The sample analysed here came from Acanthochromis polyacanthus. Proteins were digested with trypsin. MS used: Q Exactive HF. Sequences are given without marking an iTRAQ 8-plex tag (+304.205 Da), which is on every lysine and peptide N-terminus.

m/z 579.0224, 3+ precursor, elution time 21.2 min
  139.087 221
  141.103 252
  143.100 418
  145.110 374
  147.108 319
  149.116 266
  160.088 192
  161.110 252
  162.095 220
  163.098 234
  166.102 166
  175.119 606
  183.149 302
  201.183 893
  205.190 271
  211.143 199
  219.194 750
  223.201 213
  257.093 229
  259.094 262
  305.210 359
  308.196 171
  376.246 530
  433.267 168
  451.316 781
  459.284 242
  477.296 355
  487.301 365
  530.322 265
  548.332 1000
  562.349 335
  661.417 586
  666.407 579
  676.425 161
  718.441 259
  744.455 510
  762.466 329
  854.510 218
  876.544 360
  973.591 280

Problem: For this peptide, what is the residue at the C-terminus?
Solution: Lysine [K].

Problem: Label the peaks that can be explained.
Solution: 451.316 = y(1)+, 666.407 = y(3)+, 876.544 = y(5)+, 973.591 = y(6)+, 487.301 = y(6)++, 376.246 = b(1)+, 477.296 = b(2)+, 548.332 = b(3)+, 661.417 = b(4)+, 762.466 = b(5)+, 562.349 = y(2)-NH3+, 459.284 = b(2)-H2O+, 530.322 = b(3)-H2O+, 744.455 = b(5)-H2O+, 183.149 = int PL-CO, 211.143 = int PL, 308.196 = int PPL, 305.210 = tag ion

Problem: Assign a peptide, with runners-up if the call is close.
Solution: ATAITPPLSQK
Confidence: 0.99

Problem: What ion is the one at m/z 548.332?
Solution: m/z 548.332 represents b(3)+, namely the first 3 residues (ATA), charge 1+.

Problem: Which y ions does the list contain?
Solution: y1, y3, y5 and y6.

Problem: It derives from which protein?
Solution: Programmed cell death 6-interacting protein (A0A3Q1FN14), residues 344 to 354.